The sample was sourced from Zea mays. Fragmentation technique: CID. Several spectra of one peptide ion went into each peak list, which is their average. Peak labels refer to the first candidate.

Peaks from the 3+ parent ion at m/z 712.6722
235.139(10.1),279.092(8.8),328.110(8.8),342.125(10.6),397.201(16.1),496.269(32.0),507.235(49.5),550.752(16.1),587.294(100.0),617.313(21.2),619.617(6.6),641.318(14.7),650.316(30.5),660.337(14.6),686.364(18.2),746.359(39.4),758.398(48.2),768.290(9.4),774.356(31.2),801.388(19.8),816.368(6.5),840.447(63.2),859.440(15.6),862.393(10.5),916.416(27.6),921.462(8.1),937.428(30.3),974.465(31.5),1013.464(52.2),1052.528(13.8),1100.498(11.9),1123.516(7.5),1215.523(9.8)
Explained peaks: a2 (235.14); int. YD (279.09); int. PDD (328.11); int. PED (342.13); int. PLDA (397.20); int. PLDAV (496.27); y9(2+) (507.24); y10(2+) (550.75); y5 (587.29); b6-H2O (641.32); y6 (686.36); b7 (758.40); y7 (801.39); y8 (916.42); b8 (921.46); y17(2+) (937.43); y9 (1013.46); y10 (1100.50); b10 (1123.52); y11 (1215.52)
Proposed sequence: VYPLDAVYDSPDDVPEDVK - 99%
Modified residues: none
Chemical formula: C96H142N20O35